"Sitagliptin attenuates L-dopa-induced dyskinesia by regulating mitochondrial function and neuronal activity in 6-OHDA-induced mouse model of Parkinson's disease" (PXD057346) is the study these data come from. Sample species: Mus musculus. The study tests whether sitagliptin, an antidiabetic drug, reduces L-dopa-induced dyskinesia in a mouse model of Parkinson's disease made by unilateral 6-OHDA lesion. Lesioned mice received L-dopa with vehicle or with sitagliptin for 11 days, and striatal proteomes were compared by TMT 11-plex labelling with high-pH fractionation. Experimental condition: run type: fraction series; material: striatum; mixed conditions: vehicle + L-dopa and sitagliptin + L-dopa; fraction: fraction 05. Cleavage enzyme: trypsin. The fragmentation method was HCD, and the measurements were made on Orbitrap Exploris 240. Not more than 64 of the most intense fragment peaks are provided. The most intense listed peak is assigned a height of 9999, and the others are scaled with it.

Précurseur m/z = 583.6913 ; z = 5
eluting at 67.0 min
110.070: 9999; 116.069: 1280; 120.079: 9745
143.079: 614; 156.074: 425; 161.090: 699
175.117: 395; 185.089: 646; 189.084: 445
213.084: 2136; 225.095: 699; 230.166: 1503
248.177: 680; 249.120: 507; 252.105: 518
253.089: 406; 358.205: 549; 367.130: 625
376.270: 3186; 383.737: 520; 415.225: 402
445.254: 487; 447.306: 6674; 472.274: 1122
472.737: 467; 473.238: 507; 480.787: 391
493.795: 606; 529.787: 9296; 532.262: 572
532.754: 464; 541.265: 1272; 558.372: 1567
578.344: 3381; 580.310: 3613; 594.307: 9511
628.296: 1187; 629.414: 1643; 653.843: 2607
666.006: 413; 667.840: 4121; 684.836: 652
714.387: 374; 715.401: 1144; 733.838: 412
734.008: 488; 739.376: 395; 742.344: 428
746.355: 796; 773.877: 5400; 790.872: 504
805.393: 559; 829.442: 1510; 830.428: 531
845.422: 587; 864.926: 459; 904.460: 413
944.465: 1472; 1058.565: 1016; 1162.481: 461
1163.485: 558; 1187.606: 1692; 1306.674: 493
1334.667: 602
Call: (+229.16)-LRFPAEDEFPDLSSHN(+0.98)NHMAK(+229.16)
Conf.: 95%
Modifications: a TMT 6/10/11-plex tag on the N-terminus, deamidation on N16 and a TMT 6/10/11-plex tag on K21
Theoretical neutral mass: 2913.4485 Da
Error: -9.7 ppm
Source protein: Creatine kinase B-type (Ckb, Q04447)
Location: 12-32
Species: Mus musculus
Precursor neutral mass: 2913.420 Da
Stretches of unproven order: L1-E6
Fragment assignments:
m/z 110.070: immonium H
m/z 120.079: immonium F
m/z 185.089: int. PD-CO
m/z 213.084: int. PD
m/z 225.095: int. SH
m/z 230.166: cleaved tag
m/z 252.105: int. NH
m/z 253.089: int. HN(+0.98)
m/z 358.205: y4 2+
m/z 367.130: int. HN(+0.98)N
m/z 376.270: y1
m/z 415.225: y5 2+
m/z 447.306: y2
m/z 472.274: b6 2+
m/z 472.737: y6 2+
m/z 473.238: y6 2+ iso1
m/z 529.787: b7 2+
m/z 532.754: y7-NH3 2+
m/z 541.265: y7 2+
m/z 578.344: y3
m/z 594.307: b8 2+
m/z 628.296: y9 2+
m/z 667.840: b9 2+
m/z 684.836: y10 2+
m/z 715.401: y4
m/z 733.838: y11-NH3 2+
m/z 734.008: b17 3+
m/z 742.344: y11 2+
m/z 773.877: b11 2+
m/z 790.872: y12 2+
m/z 829.442: y5
m/z 864.926: b13-H2O 2+
m/z 944.465: y6
m/z 1058.565: b7
m/z 1187.606: b8
m/z 1306.674: a9
m/z 1334.667: b9